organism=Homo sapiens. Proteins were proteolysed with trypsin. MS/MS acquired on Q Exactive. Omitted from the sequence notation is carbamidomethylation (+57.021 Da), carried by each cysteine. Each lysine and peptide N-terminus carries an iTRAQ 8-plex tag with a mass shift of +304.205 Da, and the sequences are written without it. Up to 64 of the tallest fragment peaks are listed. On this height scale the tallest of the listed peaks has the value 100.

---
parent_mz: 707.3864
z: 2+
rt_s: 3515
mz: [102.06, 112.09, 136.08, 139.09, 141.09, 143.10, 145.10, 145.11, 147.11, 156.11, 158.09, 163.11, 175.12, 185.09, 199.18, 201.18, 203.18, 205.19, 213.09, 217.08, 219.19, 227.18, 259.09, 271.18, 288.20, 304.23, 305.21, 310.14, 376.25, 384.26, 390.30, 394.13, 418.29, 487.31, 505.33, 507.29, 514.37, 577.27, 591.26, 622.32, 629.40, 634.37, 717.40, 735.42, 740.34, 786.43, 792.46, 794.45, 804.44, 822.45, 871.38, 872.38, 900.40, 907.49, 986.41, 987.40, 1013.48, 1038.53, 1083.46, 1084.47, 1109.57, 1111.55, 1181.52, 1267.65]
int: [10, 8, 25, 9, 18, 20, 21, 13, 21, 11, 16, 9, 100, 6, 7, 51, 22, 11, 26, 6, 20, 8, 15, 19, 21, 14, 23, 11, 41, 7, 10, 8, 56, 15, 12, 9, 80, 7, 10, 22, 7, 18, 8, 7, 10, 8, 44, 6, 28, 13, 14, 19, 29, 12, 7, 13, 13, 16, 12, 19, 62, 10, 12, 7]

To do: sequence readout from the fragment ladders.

The neutral mass of the precursor (m/z 707.3864, 2+) is 1412.758 Da.

Series: y; read from: C-terminus; start: water plus a proton (19.018):
y1 175.12: +156.10 = R
y2 288.20: +113.08 = L/I
y4 514.37: +226.17 = a gap consistent with L/I + L/I
y5 629.40: +115.03 = D
y6 792.46: +163.06 = Y
y7 907.49: +115.03 = D
y8 1038.53: +131.04 = M
From: last y ion; to: whole peptide (MH+); difference: 375.24 = A with the terminal +304.21

With a proton (1.007) as the starting point, the b ladder from the N-terminus reads:
b1 376.25: +375.24 = A with the terminal +304.21
b2 507.29: +131.04 = M
b3 622.32: +115.03 = D
b5 900.40: +278.08 = maybe D + Y, or M + M(+15.99); order not shown
b6 1013.48: +113.08 = L/I
MH+ - H2O - last b ion: 382.27 = an unresolved gap

The complement of y 288.20 lies 113.09 from b 1013.48: L/I

The matched peptide reads AMDYDLLLR and has a calculated mass of 1412.764 Da. Telling L from I takes more than these masses.

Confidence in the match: 0.99
Ion assignments:
m/z 112.09: R-NH3 immonium
m/z 136.08: Y immonium
m/z 158.09: y1-NH3
m/z 175.12: y1
m/z 271.18: y2-NH3
m/z 288.20: y2
m/z 376.25: b1
m/z 384.26: y3-NH3
m/z 394.13: int(DYD)
m/z 507.29: b2
m/z 514.37: y4
m/z 622.32: b3
m/z 629.40: y5
m/z 792.46: y6
m/z 900.40: b5
m/z 907.49: y7
m/z 1013.48: b6
m/z 1038.53: y8